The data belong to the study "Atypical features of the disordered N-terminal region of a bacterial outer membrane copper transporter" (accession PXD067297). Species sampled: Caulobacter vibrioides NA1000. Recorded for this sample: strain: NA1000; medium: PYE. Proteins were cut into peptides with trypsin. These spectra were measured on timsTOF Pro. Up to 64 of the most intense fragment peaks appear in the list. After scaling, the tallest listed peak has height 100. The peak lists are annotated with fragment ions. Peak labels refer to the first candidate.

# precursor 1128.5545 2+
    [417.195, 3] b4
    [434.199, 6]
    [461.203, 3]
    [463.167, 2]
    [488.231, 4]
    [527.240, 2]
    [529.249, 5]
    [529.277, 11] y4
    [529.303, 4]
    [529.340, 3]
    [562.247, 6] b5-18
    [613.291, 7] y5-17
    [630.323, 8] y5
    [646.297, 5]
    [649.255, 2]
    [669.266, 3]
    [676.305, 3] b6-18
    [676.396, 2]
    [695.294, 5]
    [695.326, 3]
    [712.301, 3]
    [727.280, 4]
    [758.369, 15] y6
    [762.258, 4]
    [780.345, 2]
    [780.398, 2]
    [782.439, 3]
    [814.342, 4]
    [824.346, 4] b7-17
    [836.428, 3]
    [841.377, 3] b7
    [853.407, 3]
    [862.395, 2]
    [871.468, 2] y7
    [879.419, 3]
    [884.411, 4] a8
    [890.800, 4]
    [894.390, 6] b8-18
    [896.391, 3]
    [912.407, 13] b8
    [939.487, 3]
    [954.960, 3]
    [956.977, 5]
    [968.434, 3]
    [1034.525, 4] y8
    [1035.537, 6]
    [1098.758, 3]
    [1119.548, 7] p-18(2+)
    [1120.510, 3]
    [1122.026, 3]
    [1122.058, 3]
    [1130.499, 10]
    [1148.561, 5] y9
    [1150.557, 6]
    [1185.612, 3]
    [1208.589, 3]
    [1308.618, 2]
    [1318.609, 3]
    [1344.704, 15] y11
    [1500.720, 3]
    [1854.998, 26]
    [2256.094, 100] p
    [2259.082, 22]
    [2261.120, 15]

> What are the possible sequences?
TVDTYNFAPVNYIQTPQER
Assignment confidence: 0.99

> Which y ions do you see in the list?
y4, y5, y6, y7, y8, y9 and y11.

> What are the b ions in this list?
b4, b7 and b8.